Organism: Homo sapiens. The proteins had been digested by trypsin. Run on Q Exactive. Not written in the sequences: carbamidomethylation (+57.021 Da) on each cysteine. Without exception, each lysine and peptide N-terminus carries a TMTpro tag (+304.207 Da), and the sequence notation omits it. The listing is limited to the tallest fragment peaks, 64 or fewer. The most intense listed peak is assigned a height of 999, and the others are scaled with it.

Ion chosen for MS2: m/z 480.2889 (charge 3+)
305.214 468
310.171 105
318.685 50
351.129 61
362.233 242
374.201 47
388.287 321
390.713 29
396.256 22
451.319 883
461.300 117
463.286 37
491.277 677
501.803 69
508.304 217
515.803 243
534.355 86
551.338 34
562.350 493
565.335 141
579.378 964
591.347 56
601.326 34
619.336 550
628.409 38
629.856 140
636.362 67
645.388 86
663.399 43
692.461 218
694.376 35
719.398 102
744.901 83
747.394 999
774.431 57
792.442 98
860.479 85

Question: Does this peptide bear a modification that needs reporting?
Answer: No, nothing to report.

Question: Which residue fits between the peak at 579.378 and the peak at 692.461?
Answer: The interval measures 113.083 and matches leucine or isoleucine (L/I), residue mass 113.084.

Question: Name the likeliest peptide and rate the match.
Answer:
1. GEQQIQK: almost certain

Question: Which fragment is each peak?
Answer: intact tag = 305.214, b1 = 362.233, y1 = 451.319, a2 = 463.286, b2 = 491.277, y2-NH3 = 562.350, y2 = 579.378, a3 = 591.347, b3-H2O = 601.326, b3 = 619.336, y3 = 692.461, a4 = 719.398, b4 = 747.394, b5 = 860.479

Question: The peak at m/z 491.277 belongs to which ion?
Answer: The peak at m/z 491.277 is b2: the first 2 residues (GE), charge 1+.

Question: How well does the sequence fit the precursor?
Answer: The calculated value is m/z 480.2885, and the resulting error is +0.8 ppm.

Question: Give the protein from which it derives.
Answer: FACT complex subunit SPT16 (SUPT16H, Q9Y5B9), residues 498 to 504.